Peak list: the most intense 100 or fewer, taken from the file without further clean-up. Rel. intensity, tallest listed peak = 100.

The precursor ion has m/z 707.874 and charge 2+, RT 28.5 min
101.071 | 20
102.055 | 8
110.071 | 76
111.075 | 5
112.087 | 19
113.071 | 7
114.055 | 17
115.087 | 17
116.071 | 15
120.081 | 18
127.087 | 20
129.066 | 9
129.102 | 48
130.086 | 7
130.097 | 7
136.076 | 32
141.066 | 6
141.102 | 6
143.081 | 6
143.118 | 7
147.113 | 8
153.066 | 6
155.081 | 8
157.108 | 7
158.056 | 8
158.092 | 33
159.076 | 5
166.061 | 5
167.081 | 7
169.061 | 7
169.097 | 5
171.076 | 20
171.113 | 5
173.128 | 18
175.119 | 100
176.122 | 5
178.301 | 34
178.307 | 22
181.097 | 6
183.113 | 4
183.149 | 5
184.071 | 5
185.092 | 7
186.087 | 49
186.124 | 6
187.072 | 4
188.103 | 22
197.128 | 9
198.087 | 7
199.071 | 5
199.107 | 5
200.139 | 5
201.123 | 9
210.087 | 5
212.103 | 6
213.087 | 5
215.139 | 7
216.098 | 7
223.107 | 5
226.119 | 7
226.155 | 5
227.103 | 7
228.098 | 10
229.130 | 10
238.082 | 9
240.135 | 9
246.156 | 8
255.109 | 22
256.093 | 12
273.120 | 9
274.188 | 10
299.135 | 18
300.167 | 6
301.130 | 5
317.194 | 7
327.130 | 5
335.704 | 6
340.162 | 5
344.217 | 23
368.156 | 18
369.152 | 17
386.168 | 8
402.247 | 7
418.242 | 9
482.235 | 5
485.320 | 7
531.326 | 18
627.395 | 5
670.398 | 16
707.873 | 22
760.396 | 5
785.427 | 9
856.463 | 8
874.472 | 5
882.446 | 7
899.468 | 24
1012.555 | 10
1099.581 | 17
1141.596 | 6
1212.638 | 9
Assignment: [+42.0106]-AGQSINDRLTAAR
Assignment confidence: 99%
PTMs: acetylation on the N-terminus
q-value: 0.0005
Measured neutral mass: 1413.733 Da
Order not fixed by the main ion series: I5-D7
Marked peaks: 101.071 is imm Q, 112.087 is imm R-NH3, 114.055 is b(1), 143.081 is a(2), 153.066 is b(2)-H2O, 157.108 is y(1)-H2O, 158.092 is y(1)-NH3, 171.076 is b(2), 175.119 is y(1), 176.122 is y(1) iso1, 229.130 is y(2)-NH3, 246.156 is y(2), 255.109 is GQS-H2O internal, 273.120 is GQS internal, 299.135 is b(3), 300.167 is y(3)-NH3, 317.194 is y(3), 335.704 is y(6)-NH3++, 344.217 is y(6)++, 368.156 is b(4)-H2O, 386.168 is b(4), 418.242 is y(4), 531.326 is y(5), 670.398 is y(6)-NH3, 707.873 is prec++, 785.427 is y(7)-NH3, 899.468 is y(8)-NH3, 1012.555 is y(9)-NH3, 1099.581 is y(10)-NH3

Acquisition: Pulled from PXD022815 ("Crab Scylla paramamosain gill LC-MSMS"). The sample was taken from Scylla paramamosain. Proteolysis: trypsin. Tandem mass spectra were obtained on Orbitrap Fusion Lumos by means of HCD fragmentation.